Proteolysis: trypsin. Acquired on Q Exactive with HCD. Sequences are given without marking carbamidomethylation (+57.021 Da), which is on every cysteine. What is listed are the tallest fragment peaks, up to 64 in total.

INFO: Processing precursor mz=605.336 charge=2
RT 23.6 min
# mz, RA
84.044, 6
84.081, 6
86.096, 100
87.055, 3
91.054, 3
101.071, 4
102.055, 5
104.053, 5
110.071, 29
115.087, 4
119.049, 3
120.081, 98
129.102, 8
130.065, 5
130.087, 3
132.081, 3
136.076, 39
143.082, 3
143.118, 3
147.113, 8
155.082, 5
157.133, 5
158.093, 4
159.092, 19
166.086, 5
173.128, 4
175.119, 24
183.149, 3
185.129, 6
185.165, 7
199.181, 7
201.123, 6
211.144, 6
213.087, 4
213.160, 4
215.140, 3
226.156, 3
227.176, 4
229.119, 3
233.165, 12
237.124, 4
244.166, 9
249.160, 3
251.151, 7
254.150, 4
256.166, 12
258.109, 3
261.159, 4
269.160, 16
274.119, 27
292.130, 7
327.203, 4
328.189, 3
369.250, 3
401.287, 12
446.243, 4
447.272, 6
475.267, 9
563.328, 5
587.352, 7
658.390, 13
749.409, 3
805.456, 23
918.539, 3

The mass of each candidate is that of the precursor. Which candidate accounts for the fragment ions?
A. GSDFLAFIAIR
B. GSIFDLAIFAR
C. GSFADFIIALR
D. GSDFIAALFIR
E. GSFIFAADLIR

E, i.e. GSFIFAADLIR.

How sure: 0.99
Annotated peaks: y1 +R (175.12), y3 +LI (401.29), y5 +AD (587.35), y6 +A (658.39), y7 +F (805.46), y8 +I (918.54), b3 +GSF (292.13), y1-NH3 (158.09), b3-H2O (274.12), int(AA-CO) (115.09), int(AA) (143.08), int(LI-CO) (199.18), int(DL-CO) (201.12), int(LI) (227.18), int(DL) (229.12), int(FI-CO) (233.17), int(AAD) (258.11), int(FI) (261.16), immonium L/I (86.10), immonium F (120.08)